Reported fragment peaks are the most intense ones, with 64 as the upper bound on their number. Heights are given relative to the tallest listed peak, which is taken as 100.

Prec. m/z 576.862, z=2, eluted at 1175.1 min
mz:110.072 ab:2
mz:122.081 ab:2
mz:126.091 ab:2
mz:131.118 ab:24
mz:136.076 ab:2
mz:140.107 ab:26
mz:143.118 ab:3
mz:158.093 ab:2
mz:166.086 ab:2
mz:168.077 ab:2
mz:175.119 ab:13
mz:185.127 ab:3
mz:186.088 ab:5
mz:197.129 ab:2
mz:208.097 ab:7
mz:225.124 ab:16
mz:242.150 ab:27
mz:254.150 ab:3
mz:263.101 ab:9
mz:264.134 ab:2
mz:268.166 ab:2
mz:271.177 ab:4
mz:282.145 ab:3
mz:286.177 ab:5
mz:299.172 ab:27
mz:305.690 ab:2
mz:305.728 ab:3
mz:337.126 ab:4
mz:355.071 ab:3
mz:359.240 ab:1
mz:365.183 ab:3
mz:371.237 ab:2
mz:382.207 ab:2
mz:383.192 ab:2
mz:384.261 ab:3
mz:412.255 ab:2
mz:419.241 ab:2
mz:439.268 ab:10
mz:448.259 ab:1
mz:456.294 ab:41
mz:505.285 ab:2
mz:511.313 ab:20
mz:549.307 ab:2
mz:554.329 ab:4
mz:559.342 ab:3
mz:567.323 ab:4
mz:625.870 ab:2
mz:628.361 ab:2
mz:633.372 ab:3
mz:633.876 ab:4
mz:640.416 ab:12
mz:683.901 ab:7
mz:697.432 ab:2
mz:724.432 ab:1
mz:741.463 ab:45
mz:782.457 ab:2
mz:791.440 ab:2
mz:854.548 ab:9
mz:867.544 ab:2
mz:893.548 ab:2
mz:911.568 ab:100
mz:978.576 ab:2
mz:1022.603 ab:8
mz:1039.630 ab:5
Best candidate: IQGITK(prop)PAIR
How sure: very likely
Formula: C52H93N15O14
Calculated monoisotopic mass: 1151.7026 Da
Labelled peaks: 158.093 y1-17, 175.119 y1, 185.127 int AI, 186.088 int QG, 225.124 b2-17, 242.150 b2, 268.166 int TK(prop)-18, 271.177 a3, 282.145 b3-17, 286.177 int TK(prop), 299.172 b3, 359.240 y3, 371.237 y6(2+), 384.261 a4, 412.255 b4, 439.268 y4-17, 456.294 y4, 511.313 y9-18(2+), 640.416 y5, 697.432 b6, 724.432 y6-17, 741.463 y6, 854.548 y7, 911.568 y8, 1022.603 y9-17, 1039.630 y9

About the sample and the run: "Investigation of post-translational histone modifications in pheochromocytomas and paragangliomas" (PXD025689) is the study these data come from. The specimen is from Homo sapiens. Sample conditions: extract: histone enrichment, propionylation and phenyl isocyanate derivatisation. Protease: trypsin. Which instrument? Q Exactive HF.